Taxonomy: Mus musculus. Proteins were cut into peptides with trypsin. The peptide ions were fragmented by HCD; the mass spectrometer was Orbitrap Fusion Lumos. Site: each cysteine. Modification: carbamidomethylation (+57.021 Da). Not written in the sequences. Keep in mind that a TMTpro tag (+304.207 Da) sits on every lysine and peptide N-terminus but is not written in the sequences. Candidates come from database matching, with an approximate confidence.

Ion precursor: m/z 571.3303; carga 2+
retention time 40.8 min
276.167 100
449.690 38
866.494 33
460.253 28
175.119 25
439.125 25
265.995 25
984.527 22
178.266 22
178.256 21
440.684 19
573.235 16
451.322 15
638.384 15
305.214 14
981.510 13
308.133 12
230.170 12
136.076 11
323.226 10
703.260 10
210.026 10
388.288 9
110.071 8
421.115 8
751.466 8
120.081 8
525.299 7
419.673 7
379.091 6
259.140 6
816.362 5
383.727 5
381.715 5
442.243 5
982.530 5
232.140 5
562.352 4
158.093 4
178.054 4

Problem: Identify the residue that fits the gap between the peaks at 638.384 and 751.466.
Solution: Gap 113.082: leucine or isoleucine (L/I), residue mass 113.084.

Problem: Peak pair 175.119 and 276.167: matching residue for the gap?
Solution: A gap of 101.048 fits threonine (T), residue mass 101.048.

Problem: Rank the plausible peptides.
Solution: GYLIDTR, very strong, 98%

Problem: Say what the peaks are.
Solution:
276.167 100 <y2>
449.690 38 <?>
866.494 33 <b5>
460.253 28 <?>
175.119 25 <y1>
439.125 25 <?>
265.995 25 <?>
984.527 22 <?>
178.266 22 <?>
178.256 21 <?>
440.684 19 <?>
573.235 16 <?>
451.322 15 <?>
638.384 15 <b3>
305.214 14 <cleaved tag>
981.510 13 <?>
308.133 12 <?>
230.170 12 <?>
136.076 11 <Imm-Y>
323.226 10 <?>
703.260 10 <?>
210.026 10 <?>
388.288 9 <?>
110.071 8 <?>
421.115 8 <?>
751.466 8 <b4>
120.081 8 <?>
525.299 7 <b2>
419.673 7 <?>
379.091 6 <?>
259.140 6 <y2-NH3>
816.362 5 <?>
383.727 5 <?>
381.715 5 <y6-H2O++>
442.243 5 <?>
982.530 5 <?>
232.140 5 <?>
562.352 4 <?>
158.093 4 <y1-NH3>
178.054 4 <?>

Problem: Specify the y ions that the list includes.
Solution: y1 and y2.

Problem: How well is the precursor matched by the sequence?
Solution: Calculated m/z 571.3305 implies an error of -0.3 ppm.